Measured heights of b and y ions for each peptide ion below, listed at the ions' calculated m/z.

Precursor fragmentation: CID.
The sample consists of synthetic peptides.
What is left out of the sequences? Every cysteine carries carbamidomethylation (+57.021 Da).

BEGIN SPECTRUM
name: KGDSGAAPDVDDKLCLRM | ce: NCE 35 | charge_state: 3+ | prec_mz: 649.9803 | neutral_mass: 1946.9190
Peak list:
mass: 301.151 ab: 5 ann: b3 | mass: 306.159 ab: 5 ann: y2
mass: 346.683 ab: 1 ann: y5²⁺ | mass: 388.183 ab: 2 ann: b4
mass: 410.730 ab: 29 ann: y6²⁺ | mass: 419.243 ab: 9 ann: y3
mass: 445.204 ab: 2 ann: b5 | mass: 449.717 ab: 1 ann: b10²⁺
mass: 468.244 ab: 38 ann: y7²⁺ | mass: 516.241 ab: 8 ann: b6
mass: 525.757 ab: 8 ann: y8²⁺ | mass: 575.291 ab: 100 ann: y9²⁺
mass: 579.274 ab: 54 ann: y4 | mass: 587.278 ab: 29 ann: b7
mass: 628.791 ab: 4 ann: b13²⁺ | mass: 632.805 ab: 20 ann: y10²⁺
mass: 681.331 ab: 32 ann: y11²⁺ | mass: 684.331 ab: 2 ann: b8
mass: 685.333 ab: 12 ann: b14²⁺ | mass: 692.358 ab: 68 ann: y5
mass: 716.850 ab: 15 ann: y12²⁺ | mass: 752.368 ab: 7 ann: y13²⁺
mass: 765.349 ab: 5 ann: b15²⁺ | mass: 780.879 ab: 21 ann: y14²⁺
mass: 799.358 ab: 65 ann: b9 | mass: 820.453 ab: 11 ann: y6
mass: 821.891 ab: 6 ann: b16²⁺ | mass: 824.395 ab: 30 ann: y15²⁺
mass: 881.909 ab: 15 ann: y16²⁺ | mass: 898.427 ab: 10 ann: b10
mass: 899.941 ab: 7 ann: b17²⁺ | mass: 910.419 ab: 66 ann: y17²⁺
mass: 935.480 ab: 9 ann: y7 | mass: 1013.453 ab: 30 ann: b11
mass: 1050.507 ab: 9 ann: y8 | mass: 1128.480 ab: 18 ann: b12
mass: 1149.575 ab: 3 ann: y9 | mass: 1256.575 ab: 2 ann: b13
mass: 1361.655 ab: 7 ann: y11
END SPECTRUM

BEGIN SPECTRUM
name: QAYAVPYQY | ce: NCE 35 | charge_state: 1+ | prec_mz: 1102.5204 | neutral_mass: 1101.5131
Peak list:
mass: 434.203 ab: 1 ann: b4 | mass: 473.203 ab: 1 ann: y3
mass: 533.272 ab: 9 ann: b5 | mass: 570.256 ab: 100 ann: y4
mass: 669.324 ab: 7 ann: y5 | mass: 740.361 ab: 2 ann: y6
mass: 793.388 ab: 4 ann: b7 | mass: 903.425 ab: 5 ann: y7
mass: 921.446 ab: 18 ann: b8
END SPECTRUM

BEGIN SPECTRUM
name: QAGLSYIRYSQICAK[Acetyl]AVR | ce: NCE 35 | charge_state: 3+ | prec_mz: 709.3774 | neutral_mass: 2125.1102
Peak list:
mass: 257.124 ab: 2 ann: b3 | mass: 258.169 ab: 2 ann: y4²⁺
mass: 274.187 ab: 4 ann: y2 | mass: 345.224 ab: 8 ann: y3
mass: 370.208 ab: 4 ann: b4 | mass: 373.703 ab: 5 ann: y6²⁺
mass: 430.245 ab: 13 ann: y7²⁺ | mass: 445.248 ab: 9 ann: b8²⁺
mass: 457.241 ab: 3 ann: b5 | mass: 494.274 ab: 3 ann: y8²⁺
mass: 515.330 ab: 10 ann: y4 | mass: 526.780 ab: 1 ann: b9²⁺
mass: 537.790 ab: 4 ann: y9²⁺ | mass: 570.296 ab: 5 ann: b10²⁺
mass: 586.367 ab: 24 ann: y5 | mass: 620.304 ab: 3 ann: b6
mass: 634.325 ab: 15 ann: b11²⁺ | mass: 690.867 ab: 59 ann: b12²⁺
mass: 697.372 ab: 67 ann: y11²⁺ | mass: 733.388 ab: 2 ann: b7
mass: 746.398 ab: 48 ann: y6 | mass: 753.914 ab: 28 ann: y12²⁺
mass: 770.882 ab: 4 ann: b13²⁺ | mass: 806.401 ab: 6 ann: b14²⁺
mass: 835.446 ab: 36 ann: y13²⁺ | mass: 859.482 ab: 21 ann: y7
mass: 878.962 ab: 91 ann: y14²⁺ | mass: 889.489 ab: 5 ann: b8
mass: 891.454 ab: 8 ann: b15²⁺ | mass: 926.972 ab: 7 ann: b16²⁺
mass: 935.504 ab: 13 ann: y15²⁺ | mass: 964.015 ab: 100 ann: y16²⁺
mass: 976.507 ab: 12 ann: b17²⁺ | mass: 987.540 ab: 11 ann: y8
mass: 999.533 ab: 5 ann: y17²⁺ | mass: 1074.572 ab: 3 ann: y9
mass: 1139.584 ab: 2 ann: b10 | mass: 1237.636 ab: 2 ann: y10
mass: 1267.643 ab: 1 ann: b11 | mass: 1611.795 ab: 1 ann: b14
END SPECTRUM

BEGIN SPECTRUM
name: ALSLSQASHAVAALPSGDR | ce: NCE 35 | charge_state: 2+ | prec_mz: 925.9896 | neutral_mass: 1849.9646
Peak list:
mass: 272.160 ab: 1 ann: b3 | mass: 347.167 ab: 1 ann: y3
mass: 434.199 ab: 4 ann: y4 | mass: 472.277 ab: 1 ann: b5
mass: 478.762 ab: 1 ann: y10²⁺ | mass: 531.252 ab: 100 ann: y5
mass: 547.291 ab: 2 ann: y11²⁺ | mass: 600.335 ab: 1 ann: b6
mass: 626.326 ab: 4 ann: y13²⁺ | mass: 644.336 ab: 46 ann: y6
mass: 671.372 ab: 5 ann: b7 | mass: 690.355 ab: 3 ann: y14²⁺
mass: 715.373 ab: 34 ann: y7 | mass: 733.871 ab: 12 ann: y15²⁺
mass: 752.910 ab: 2 ann: b16²⁺ | mass: 758.404 ab: 2 ann: b8
mass: 781.420 ab: 1 ann: b17²⁺ | mass: 786.410 ab: 70 ann: y8
mass: 790.413 ab: 11 ann: y16²⁺ | mass: 833.929 ab: 29 ann: y17²⁺
mass: 885.479 ab: 51 ann: y9 | mass: 890.471 ab: 4 ann: y18²⁺
mass: 895.463 ab: 21 ann: b9 | mass: 956.516 ab: 48 ann: y10
mass: 966.500 ab: 38 ann: b10 | mass: 1065.569 ab: 54 ann: b11
mass: 1093.575 ab: 37 ann: y11 | mass: 1136.606 ab: 30 ann: b12
mass: 1180.607 ab: 51 ann: y12 | mass: 1207.643 ab: 44 ann: b13
mass: 1251.644 ab: 31 ann: y13 | mass: 1320.727 ab: 88 ann: b14
mass: 1379.703 ab: 8 ann: y14 | mass: 1466.735 ab: 10 ann: y15
mass: 1504.812 ab: 2 ann: b16 | mass: 1579.819 ab: 1 ann: y16
mass: 1676.860 ab: 9 ann: b18
END SPECTRUM

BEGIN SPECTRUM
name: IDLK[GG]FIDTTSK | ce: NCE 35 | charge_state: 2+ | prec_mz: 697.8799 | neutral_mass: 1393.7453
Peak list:
mass: 229.118 ab: 2 ann: b2 | mass: 234.145 ab: 3 ann: y2
mass: 335.193 ab: 4 ann: y3 | mass: 342.202 ab: 2 ann: b3
mass: 436.240 ab: 18 ann: y4 | mass: 527.282 ab: 13 ann: y8²⁺
mass: 551.267 ab: 31 ann: y5 | mass: 584.340 ab: 100 ann: b4
mass: 641.338 ab: 23 ann: y10²⁺ | mass: 664.351 ab: 22 ann: y6
mass: 731.409 ab: 13 ann: b5 | mass: 811.420 ab: 63 ann: y7
mass: 844.493 ab: 18 ann: b6 | mass: 959.520 ab: 11 ann: b7
mass: 1053.557 ab: 15 ann: y8 | mass: 1060.567 ab: 2 ann: b8
mass: 1161.615 ab: 2 ann: b9 | mass: 1166.642 ab: 3 ann: y9
mass: 1248.647 ab: 3 ann: b10 | mass: 1281.668 ab: 2 ann: y10
END SPECTRUM

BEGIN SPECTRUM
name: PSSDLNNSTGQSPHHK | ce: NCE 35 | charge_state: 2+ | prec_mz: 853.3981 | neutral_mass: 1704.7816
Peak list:
mass: 272.124 ab: 2 ann: b3 | mass: 284.172 ab: 14 ann: y2
mass: 387.151 ab: 35 ann: b4 | mass: 421.231 ab: 19 ann: y3
mass: 489.741 ab: 1 ann: y9²⁺ | mass: 500.235 ab: 34 ann: b5
mass: 518.283 ab: 44 ann: y4 | mass: 603.784 ab: 4 ann: y11²⁺
mass: 605.315 ab: 56 ann: y5 | mass: 614.278 ab: 16 ann: b6
mass: 660.326 ab: 40 ann: y12²⁺ | mass: 711.816 ab: 16 ann: b14²⁺
mass: 717.840 ab: 21 ann: y13²⁺ | mass: 728.321 ab: 21 ann: b7
mass: 733.374 ab: 9 ann: y6 | mass: 761.356 ab: 38 ann: y14²⁺
mass: 780.345 ab: 96 ann: b15²⁺ | mass: 790.395 ab: 100 ann: y7
mass: 804.872 ab: 45 ann: y15²⁺ | mass: 815.353 ab: 7 ann: b8
mass: 891.443 ab: 49 ann: y8 | mass: 916.401 ab: 2 ann: b9
mass: 973.422 ab: 4 ann: b10 | mass: 978.475 ab: 50 ann: y9
mass: 1092.518 ab: 39 ann: y10 | mass: 1101.481 ab: 24 ann: b11
mass: 1188.513 ab: 35 ann: b12 | mass: 1206.561 ab: 50 ann: y11
mass: 1285.566 ab: 6 ann: b13 | mass: 1319.645 ab: 22 ann: y12
mass: 1422.624 ab: 44 ann: b14 | mass: 1434.672 ab: 7 ann: y13
mass: 1521.704 ab: 2 ann: y14 | mass: 1559.683 ab: 5 ann: b15
mass: 1608.736 ab: 2 ann: y15
END SPECTRUM

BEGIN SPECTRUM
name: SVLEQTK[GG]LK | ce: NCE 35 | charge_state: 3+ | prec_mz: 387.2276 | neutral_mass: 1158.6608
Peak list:
mass: 187.108 ab: 15 ann: b2 | mass: 260.197 ab: 3 ann: y2
mass: 300.192 ab: 1 ann: b3 | mass: 366.224 ab: 1 ann: y5²⁺
mass: 430.745 ab: 3 ann: y6²⁺ | mass: 487.287 ab: 100 ann: y7²⁺
mass: 502.335 ab: 1 ann: y3 | mass: 603.382 ab: 1 ann: y4
mass: 731.441 ab: 2 ann: y5
END SPECTRUM

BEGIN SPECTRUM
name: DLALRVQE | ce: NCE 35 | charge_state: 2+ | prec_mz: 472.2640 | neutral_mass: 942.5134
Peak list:
mass: 148.060 ab: 12 ann: y1 | mass: 229.118 ab: 58 ann: b2
mass: 276.119 ab: 10 ann: y2 | mass: 300.155 ab: 37 ann: b3
mass: 358.208 ab: 22 ann: y6²⁺ | mass: 375.187 ab: 19 ann: y3
mass: 398.737 ab: 18 ann: b7²⁺ | mass: 413.239 ab: 69 ann: b4
mass: 414.751 ab: 18 ann: y7²⁺ | mass: 531.289 ab: 39 ann: y4
mass: 569.341 ab: 22 ann: b5 | mass: 644.373 ab: 63 ann: y5
mass: 668.409 ab: 22 ann: b6 | mass: 715.410 ab: 100 ann: y6
mass: 796.468 ab: 48 ann: b7
END SPECTRUM